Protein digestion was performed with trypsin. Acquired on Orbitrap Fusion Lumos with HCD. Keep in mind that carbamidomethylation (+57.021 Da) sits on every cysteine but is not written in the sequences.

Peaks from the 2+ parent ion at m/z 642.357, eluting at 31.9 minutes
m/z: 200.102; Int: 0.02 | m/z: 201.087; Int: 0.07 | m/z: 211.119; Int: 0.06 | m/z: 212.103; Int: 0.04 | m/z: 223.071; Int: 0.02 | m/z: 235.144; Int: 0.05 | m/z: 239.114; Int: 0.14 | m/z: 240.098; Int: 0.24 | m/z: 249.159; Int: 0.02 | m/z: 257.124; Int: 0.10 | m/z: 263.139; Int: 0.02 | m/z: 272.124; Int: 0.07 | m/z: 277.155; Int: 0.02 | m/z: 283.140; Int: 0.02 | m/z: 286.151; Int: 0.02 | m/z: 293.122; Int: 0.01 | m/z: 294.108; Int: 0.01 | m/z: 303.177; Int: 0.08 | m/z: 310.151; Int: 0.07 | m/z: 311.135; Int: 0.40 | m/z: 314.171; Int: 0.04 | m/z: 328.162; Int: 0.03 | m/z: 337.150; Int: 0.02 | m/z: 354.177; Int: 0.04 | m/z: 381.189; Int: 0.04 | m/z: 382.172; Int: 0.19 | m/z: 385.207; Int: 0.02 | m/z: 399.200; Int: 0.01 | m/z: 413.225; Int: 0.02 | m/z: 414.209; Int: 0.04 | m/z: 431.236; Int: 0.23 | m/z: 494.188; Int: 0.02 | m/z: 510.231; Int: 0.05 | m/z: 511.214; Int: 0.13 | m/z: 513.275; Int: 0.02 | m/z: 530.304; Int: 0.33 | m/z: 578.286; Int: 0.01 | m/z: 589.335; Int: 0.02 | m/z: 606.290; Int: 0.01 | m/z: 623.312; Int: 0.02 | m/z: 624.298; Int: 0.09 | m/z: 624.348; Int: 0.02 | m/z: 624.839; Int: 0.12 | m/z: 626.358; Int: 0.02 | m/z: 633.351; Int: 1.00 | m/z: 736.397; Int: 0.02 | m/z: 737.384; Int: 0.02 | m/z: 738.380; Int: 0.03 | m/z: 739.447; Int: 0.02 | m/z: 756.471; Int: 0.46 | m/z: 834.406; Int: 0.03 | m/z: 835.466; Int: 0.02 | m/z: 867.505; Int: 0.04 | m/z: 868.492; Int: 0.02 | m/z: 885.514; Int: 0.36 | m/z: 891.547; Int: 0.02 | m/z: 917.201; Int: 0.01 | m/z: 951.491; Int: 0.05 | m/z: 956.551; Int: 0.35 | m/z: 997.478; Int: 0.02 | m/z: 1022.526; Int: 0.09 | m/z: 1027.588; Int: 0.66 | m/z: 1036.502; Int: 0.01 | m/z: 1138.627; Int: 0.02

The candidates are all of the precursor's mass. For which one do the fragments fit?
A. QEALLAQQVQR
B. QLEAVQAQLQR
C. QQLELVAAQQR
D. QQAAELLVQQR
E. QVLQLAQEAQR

D.

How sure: firm
Assigned peaks:
  200.102 int QA
  201.087 int AE
  239.114 b2-H2O
  240.098 b2-NH3
  257.124 b2
  272.124 int AAE
  286.151 y2-NH3
  303.177 y2
  310.151 b3-H2O
  311.135 b3-NH3
  314.171 int AEL
  328.162 b3
  381.189 b4-H2O
  382.172 b4-NH3
  385.207 int AAEL
  399.200 b4
  413.225 y3-H2O
  414.209 y3-NH3
  431.236 y3
  510.231 b5-H2O
  511.214 b5-NH3
  513.275 y4-NH3
  530.304 y4
  623.312 b6-H2O
  624.298 b6-NH3
  626.358 y5-NH3
  633.351 parent-H2O 2+
  736.397 b7-H2O
  737.384 b7-NH3
  739.447 y6-NH3
  756.471 y6
  835.466 b8-H2O
  867.505 y7-H2O
  868.492 y7-NH3
  885.514 y7
  956.551 y8
  1027.588 y9
  1138.627 y10-NH3